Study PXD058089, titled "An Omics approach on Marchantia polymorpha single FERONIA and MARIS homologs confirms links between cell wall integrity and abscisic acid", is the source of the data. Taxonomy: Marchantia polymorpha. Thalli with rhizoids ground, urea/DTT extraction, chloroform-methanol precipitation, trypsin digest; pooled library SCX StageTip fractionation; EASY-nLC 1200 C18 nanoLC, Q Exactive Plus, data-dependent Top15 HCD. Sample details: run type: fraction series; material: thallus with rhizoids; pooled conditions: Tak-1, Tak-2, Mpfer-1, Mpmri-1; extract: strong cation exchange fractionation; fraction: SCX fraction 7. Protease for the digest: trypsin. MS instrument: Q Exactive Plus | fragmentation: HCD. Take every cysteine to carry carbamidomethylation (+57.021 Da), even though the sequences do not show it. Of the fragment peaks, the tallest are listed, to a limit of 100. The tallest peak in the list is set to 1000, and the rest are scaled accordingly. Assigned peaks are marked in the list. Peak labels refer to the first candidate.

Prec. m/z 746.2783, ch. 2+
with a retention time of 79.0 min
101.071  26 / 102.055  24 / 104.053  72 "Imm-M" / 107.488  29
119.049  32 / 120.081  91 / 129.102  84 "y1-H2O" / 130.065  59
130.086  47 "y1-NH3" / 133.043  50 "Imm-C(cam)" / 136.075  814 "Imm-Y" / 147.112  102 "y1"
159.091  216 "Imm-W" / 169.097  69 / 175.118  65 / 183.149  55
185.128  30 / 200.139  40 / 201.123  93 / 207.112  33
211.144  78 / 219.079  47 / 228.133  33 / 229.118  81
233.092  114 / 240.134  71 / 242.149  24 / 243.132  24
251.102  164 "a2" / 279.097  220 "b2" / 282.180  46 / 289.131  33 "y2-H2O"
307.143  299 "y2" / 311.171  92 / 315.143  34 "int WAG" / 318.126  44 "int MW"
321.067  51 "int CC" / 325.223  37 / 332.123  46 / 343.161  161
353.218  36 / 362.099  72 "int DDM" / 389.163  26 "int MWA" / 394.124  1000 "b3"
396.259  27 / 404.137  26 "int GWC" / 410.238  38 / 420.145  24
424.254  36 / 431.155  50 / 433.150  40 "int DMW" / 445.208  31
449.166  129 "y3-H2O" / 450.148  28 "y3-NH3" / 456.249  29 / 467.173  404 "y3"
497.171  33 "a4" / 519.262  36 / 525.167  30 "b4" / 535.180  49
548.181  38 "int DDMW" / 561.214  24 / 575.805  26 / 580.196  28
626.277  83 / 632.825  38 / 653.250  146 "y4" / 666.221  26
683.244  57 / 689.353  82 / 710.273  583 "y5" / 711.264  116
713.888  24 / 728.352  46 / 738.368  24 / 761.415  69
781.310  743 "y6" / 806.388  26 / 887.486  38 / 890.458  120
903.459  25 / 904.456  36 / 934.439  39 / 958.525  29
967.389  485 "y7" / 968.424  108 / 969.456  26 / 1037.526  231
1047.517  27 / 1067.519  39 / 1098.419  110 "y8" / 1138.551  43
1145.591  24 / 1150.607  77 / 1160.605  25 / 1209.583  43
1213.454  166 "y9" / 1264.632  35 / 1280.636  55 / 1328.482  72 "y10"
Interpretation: YDDMWAGWCCK, probability 0.99
Modifications: only the fixed ones; Explained intensity: 64%; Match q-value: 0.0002; Neutral mass: 1490.542 Da; Stretches of unproven order: none
Further peaks fit a co-eluting peptide: DLNLFEDETKLR (2+), giving y1 175.12, b2 229.12, b3 343.16, y6 761.42, y7 890.46, y8 1037.53, y9 1150.61